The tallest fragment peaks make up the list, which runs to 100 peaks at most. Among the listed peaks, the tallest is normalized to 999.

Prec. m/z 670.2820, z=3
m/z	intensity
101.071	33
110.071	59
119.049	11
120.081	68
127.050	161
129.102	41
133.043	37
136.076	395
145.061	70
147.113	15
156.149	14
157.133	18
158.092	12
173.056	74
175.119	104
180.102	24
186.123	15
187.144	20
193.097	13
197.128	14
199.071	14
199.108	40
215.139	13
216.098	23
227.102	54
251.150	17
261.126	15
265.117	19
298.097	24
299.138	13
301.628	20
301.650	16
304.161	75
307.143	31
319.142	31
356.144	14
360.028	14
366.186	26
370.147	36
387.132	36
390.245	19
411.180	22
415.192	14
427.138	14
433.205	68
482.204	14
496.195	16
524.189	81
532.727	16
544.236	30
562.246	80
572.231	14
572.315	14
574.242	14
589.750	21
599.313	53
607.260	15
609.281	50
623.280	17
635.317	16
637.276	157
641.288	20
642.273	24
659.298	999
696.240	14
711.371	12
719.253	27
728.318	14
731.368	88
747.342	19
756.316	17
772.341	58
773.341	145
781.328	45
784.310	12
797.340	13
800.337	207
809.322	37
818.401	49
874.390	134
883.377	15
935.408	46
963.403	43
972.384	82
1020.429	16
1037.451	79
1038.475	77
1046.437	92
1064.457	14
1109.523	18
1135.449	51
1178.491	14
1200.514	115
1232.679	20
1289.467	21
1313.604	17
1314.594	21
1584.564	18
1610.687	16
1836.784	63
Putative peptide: GDPEC[+57.0215]HLYYTNPEEER - confident
Share of listed intensity explained: 69% | Protein: Insulin-like growth factor-binding protein 2 (igfbp2.S, A0A974H147) | Protein's organism: Xenopus laevis | Observed mass: 2007.824 Da | Residues the ladder does not order: G1-D2, P3-E4, C5-H6
Fragment assignments: [(110.07, "immonium H"), (133.04, "immonium C(cam)"), (136.08, "immonium Y"), (145.06, "a2"), (158.09, "y1-NH3"), (173.06, "b2"), (175.12, "y1"), (199.11, "int. PE-CO"), (216.10, "int. TN"), (227.10, "int. PE"), (251.15, "int. HL"), (265.12, "int. YT"), (298.10, "int. C[+57.0215]H"), (304.16, "y2"), (356.14, "int. PEE"), (387.13, "int. PEC[+57.0215]"), (411.18, "int. C[+57.0215]HL"), (415.19, "y3-H2O"), (427.14, "int. EC[+57.0215]H"), (433.21, "y3"), (524.19, "int. PEC[+57.0215]H"), (544.24, "y4-H2O"), (562.25, "y4"), (574.24, "int. C[+57.0215]HLY"), (637.28, "int. PEC[+57.0215]HL"), (641.29, "y5-H2O"), (642.27, "y5-NH3"), (659.30, "y5"), (696.24, "b6"), (756.32, "y6-NH3"), (773.34, "y6"), (781.33, "a7"), (797.34, "y12-NH3++"), (800.34, "int. PEC[+57.0215]HLY"), (809.32, "b7"), (874.39, "y7"), (972.38, "b8"), (1020.43, "y8-NH3"), (1037.45, "y8"), (1135.45, "b9"), (1200.51, "y9"), (1313.60, "y10"), (1610.69, "y12"), (1836.78, "y14")]

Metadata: The analysed material came from Xenopus laevis. Peptides were generated by digestion with trypsin. Instrument of acquisition: Q Exactive HF-X. These are deconvoluted peaks, so an ion of higher charge, the precursor included, can appear at its 1+ m/z.